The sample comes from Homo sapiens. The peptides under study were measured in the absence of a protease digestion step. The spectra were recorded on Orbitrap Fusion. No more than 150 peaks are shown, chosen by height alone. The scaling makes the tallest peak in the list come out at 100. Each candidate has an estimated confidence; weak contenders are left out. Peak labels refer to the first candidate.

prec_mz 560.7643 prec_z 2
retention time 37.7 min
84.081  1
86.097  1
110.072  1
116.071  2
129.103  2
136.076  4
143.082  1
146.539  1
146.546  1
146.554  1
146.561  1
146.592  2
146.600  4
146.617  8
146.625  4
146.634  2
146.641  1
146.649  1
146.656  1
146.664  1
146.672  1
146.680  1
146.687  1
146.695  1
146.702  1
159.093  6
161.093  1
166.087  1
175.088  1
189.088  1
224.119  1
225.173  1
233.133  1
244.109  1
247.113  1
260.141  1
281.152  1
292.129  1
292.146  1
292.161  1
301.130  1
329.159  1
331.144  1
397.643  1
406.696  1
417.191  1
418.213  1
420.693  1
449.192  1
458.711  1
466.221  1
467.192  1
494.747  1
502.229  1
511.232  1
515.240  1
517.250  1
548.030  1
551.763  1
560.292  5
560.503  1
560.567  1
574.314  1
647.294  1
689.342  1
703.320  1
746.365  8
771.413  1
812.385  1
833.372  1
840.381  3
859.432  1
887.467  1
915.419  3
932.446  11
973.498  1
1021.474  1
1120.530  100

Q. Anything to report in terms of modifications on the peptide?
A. No.

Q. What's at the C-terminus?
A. V = valine.

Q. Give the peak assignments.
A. y2+ +YV (281.152), y3+ +H (418.213), y4+ +R (574.314), y5+ +D (689.342), y6+ +G (746.365), y7+ +W (932.446), y8++ +T (517.250), b2+ +ST (189.088), b6+ (703.320), b7+ +H (840.381), b7++ (420.693), b8++ +Y (502.229), y7-NH3+ (915.419), a2+ (161.093), a7+ (812.385), parent-H2O++ (551.763), parent+ (1120.530), internal GDR (329.159), internal GDRH (466.221), internal WGDR (515.240), imm. H (110.072), imm. Y (136.076), imm. W (159.093)

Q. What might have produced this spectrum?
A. STWGDRHYV (99%)

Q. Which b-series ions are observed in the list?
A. b2, b6, b7 and b8.

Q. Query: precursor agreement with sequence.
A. Calculated m/z 560.7622 implies an error of +3.8 ppm.

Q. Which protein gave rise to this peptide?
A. Katanin-interacting protein (KATNIP, O60303), residues 983 to 991.

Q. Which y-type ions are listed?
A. y2, y3, y4, y5, y6, y7 and y8.